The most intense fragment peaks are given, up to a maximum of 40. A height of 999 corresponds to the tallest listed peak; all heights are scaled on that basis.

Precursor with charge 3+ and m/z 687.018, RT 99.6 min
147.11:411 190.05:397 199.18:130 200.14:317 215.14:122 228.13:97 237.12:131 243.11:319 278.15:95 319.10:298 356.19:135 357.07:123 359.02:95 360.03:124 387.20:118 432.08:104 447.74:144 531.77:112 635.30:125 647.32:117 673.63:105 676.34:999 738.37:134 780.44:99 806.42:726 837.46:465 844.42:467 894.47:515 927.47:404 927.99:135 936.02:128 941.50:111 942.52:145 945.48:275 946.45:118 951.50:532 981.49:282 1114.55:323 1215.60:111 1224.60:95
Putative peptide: IRFGSDPATYNGFLEIMK
ID confidence: secure
Explained intensity: 44%
Protein: Paired amphipathic helix protein Sin3b (SIN3B, O75182)
Residues: 53-70
Organism: Homo sapiens
Measured neutral mass: 2058.032 Da
Assignments:
mz,ion
676.34,b6
951.50,y8
844.42,b8
837.46,y7
147.11,y1
927.47,b9-H2O
1114.55,y9
945.48,b9
387.20,b7^2+
1215.60,y10
780.44,y6
278.15,y2

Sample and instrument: Organism: Homo sapiens. The sample: strain: U2OS; treatment: untreated; time: 0 h; extract: His10-SUMO-2 conjugate purification (denaturing). The enzyme used for digestion was trypsin. Fragmented using HCD.